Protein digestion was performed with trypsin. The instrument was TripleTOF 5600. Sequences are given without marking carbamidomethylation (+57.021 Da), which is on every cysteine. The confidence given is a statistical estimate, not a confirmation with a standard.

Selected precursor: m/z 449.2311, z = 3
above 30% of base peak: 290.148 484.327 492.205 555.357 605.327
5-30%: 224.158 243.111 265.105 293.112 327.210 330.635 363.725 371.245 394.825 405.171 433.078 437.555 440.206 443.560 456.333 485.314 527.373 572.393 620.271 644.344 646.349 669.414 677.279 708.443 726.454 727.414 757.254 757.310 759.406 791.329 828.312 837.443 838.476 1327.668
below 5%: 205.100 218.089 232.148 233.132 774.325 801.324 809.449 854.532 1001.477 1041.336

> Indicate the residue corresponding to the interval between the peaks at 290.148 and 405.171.
The step is 115.023; aspartate (D) has residue mass 115.027 and matches it.

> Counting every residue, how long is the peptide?
Peptide length = 12 residues.

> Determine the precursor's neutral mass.
Neutral mass: 1344.671 Da; formula: (m/z − 1.00728) × 3.

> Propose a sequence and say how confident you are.
RLTLANGQSDDR
Conf.: 99%

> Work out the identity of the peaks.
243.111  internal ANG
290.148  y2
330.635  y6-17^2+
371.245  b3
405.171  y3
443.560  p-17^3+
456.333  a4
484.327  b4
492.205  y4
555.357  b5
620.271  y5
669.414  b6
677.279  y6
791.329  y7
837.443  b8-17

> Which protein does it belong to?
Collagen alpha-2(VI) chain (A0A8K9Y5T1), residues 856 to 867 (other genes whose proteins hold it: 6).

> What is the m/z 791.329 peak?
The peak at m/z 791.329 is assigned to y7, which represents the last 7 residues (NGQSDDR), charge 1+.